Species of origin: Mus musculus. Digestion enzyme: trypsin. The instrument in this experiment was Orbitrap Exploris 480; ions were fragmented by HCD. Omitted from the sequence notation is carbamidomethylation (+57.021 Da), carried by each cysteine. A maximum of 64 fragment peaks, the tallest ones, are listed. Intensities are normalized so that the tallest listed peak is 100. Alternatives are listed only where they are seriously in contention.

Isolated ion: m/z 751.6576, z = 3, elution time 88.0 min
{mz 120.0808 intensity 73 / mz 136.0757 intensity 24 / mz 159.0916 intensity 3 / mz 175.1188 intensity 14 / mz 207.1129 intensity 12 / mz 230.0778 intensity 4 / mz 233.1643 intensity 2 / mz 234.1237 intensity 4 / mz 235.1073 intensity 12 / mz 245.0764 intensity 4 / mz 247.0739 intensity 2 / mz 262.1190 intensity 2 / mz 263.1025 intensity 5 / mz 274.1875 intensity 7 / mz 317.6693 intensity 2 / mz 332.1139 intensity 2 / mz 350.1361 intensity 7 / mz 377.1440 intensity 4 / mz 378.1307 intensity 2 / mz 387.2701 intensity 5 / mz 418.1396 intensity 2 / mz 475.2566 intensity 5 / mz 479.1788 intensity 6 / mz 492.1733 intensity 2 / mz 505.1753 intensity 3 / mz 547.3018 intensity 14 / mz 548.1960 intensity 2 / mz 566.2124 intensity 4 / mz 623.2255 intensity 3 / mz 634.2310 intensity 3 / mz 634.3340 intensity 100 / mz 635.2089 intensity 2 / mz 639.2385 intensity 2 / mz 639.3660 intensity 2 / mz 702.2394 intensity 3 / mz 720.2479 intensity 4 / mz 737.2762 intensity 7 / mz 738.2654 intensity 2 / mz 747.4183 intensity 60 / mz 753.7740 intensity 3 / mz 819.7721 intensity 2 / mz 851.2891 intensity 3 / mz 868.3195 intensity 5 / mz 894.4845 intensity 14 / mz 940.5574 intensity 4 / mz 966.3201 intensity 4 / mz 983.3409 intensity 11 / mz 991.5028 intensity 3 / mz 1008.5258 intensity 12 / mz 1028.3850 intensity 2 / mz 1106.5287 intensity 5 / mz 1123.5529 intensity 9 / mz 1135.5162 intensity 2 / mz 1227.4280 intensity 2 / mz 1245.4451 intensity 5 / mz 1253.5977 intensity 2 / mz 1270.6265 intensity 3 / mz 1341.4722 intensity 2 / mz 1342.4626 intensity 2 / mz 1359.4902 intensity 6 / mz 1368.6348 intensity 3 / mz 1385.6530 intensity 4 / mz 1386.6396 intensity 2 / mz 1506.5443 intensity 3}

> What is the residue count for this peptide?
19 residues long.

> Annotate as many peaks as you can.
634.3340 (y5); 120.0808 (imm(F)); 747.4183 (y6); 136.0757 (imm(Y)); 175.1188 (y1); 547.3018 (y4); 894.4845 (y7); 207.1129 (a2); 1008.5258 (y8); 235.1073 (b2); 983.3409 (b9); 1123.5529 (y9); 274.1875 (y2); 350.1361 (b3); 737.2762 (b7); 1359.4902 (b12); 479.1788 (b4); 387.2701 (y3); 868.3195 (b8); 1245.4451 (b11); 263.1025 (internal DF); 1106.5287 (y9-NH3); 230.0778 (internal DN); 234.1237 (internal NF-CO); 720.2479 (b7-NH3); 377.1440 (internal FDN); 966.3201 (b9-NH3); 1385.6530 (y11); 566.2124 (b5); 245.0764 (internal DE); 1270.6265 (y10); 991.5028 (y8-NH3); 851.2891 (b8-NH3); 1368.6348 (y11-NH3); 1506.5443 (b13); 623.2255 (b6); 1227.4280 (b11-H2O); 1342.4626 (b12-NH3); 548.1960 (b5-H2O); 492.1733 (internal DFDN); 1253.5977 (y10-NH3); 262.1190 (internal NF); 317.6693 (y5^2+); 378.1307 (internal DFD); 418.1396 (internal GNMD); 247.0739 (internal MD); 1341.4722 (b12-H2O)

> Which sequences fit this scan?
YADESGNMDFDNFISCLVR
Match probability: 0.99

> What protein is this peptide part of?
Calpain small subunit 1 (Capns1, O88456), residues 217 to 235.

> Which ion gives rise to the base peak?
At m/z 634.3340 the ion is y5, which denotes the last 5 residues (SCLVR), charge 1+.

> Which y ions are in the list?
y1, y2, y3, y4, y5, y6, y7, y8, y9, y10 and y11.

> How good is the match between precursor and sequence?
The theoretical m/z is 751.6577, which gives an error of -0.2 ppm.